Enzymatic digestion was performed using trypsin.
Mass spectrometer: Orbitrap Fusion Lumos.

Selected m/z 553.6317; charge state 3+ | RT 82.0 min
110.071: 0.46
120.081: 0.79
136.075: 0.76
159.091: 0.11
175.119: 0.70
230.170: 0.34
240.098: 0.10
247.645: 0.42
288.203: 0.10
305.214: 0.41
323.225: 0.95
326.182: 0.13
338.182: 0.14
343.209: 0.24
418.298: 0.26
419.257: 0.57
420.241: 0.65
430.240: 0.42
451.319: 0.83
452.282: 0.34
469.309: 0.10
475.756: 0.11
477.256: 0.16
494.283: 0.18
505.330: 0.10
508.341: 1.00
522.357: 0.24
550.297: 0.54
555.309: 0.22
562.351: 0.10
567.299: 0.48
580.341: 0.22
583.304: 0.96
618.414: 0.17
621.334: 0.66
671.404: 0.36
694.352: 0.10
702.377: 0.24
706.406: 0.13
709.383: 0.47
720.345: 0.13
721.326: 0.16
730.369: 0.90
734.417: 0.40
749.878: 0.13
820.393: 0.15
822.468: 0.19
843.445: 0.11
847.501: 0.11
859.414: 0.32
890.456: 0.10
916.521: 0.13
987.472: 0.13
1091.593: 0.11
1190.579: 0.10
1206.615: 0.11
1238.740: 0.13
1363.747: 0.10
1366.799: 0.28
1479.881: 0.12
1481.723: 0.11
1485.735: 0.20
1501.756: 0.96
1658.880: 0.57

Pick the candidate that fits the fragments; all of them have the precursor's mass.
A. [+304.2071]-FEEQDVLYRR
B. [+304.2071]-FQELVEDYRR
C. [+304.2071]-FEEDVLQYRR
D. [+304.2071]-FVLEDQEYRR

Selected: B, [+304.2071]-FQELVEDYRR. Ion matches (b and y): 4 for A, 8 for B, 4 for C and 4 for D.

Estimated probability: 99%
Peaks accounted for:
- 120.081: imm F
- 136.075: imm Y
- 175.119: y1
- 247.645: y3++
- 305.214: cleaved tag
- 452.282: b1
- 475.756: y7++
- 477.256: y3-NH3
- 494.283: y3
- 580.341: b2
- 709.383: b3
- 720.345: y5-H2O
- 721.326: y5-NH3
- 820.393: y6-NH3
- 822.468: b4
- 1190.579: y9-NH3
- 1658.880: precursor